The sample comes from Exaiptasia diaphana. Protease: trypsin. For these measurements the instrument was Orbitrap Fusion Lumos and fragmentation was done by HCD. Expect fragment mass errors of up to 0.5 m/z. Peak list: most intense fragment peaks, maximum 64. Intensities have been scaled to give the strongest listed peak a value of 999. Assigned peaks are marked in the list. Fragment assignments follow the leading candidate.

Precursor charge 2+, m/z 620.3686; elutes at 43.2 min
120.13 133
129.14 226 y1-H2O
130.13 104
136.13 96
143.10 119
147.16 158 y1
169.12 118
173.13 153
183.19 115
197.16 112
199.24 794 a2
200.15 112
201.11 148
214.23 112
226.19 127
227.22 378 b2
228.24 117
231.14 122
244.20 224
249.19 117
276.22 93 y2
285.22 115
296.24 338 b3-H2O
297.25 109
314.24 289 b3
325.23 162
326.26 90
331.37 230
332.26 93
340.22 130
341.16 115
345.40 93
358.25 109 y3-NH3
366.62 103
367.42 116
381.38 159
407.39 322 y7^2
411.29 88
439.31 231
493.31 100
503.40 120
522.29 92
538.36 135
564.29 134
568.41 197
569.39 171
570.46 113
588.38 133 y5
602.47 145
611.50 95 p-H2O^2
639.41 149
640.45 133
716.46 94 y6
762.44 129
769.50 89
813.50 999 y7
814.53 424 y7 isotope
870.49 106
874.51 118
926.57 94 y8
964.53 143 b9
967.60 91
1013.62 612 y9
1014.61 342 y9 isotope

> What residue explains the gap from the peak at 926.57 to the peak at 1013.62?
The gap is 87.05, which matches serine (S), residue mass 87.03.

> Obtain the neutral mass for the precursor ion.
1238.723 Da, calculated as (m/z − 1.00728) × 2.

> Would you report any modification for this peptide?
No, nothing to report.

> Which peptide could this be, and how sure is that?
LISLPQNVVEK (0.99)

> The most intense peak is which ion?
The peak at m/z 813.50 comes from y7, that is, the last 7 residues (PQNVVEK), charge 1+.